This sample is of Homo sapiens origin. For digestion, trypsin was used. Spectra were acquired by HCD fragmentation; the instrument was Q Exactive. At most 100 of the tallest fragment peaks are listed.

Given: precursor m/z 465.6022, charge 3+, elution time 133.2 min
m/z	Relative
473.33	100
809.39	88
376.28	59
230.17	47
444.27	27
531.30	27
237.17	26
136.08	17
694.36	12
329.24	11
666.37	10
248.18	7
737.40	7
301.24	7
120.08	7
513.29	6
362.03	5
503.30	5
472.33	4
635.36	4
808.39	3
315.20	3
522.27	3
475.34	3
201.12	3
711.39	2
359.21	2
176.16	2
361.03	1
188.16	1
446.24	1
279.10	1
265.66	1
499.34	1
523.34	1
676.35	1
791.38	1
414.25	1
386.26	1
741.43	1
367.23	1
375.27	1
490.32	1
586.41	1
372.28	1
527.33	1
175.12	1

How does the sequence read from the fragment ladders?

The precursor, m/z 465.6022 with charge state 3+, has neutral mass 1393.785 Da.

y ions in order from the C-terminus, measured from water plus a proton (19.018):
y1 376.28: +357.26 = K(+229.16)
y2 473.33: +97.05 = P
y3 586.41: +113.08 = L/I
Interval from the last y ion to the full peptide (MH+): 808.38 = a gap, not read here

b ions: N-terminus first, starting mass one proton (1.007):
b1 329.24: +328.23 = V with the terminal +229.16
b2 444.27: +115.03 = D
b3 531.30: +87.03 = S
b4 694.36: +163.06 = Y
b5 809.39: +115.03 = D
Last b -> MH+ - H2O (whole peptide): 567.39 = a gap, not read here

The peptide assignment is [TMT6plex]-VDSYDIPK[TMT6plex], for which the calculated mass is 1393.786 Da. The steps do not tell L from I, so the letters chosen there are not shown by the ladders.

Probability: 99%
Matched peaks:
136.08: imm Y
230.17: whole tag
237.17: y2++
279.10: internal YD
301.24: a1
329.24: b1
376.28: y1
444.27: b2
473.33: y2
503.30: a3
513.29: b3-H2O
531.30: b3
586.41: y3
666.37: a4
676.35: b4-H2O
694.36: b4
791.38: b5-H2O
809.39: b5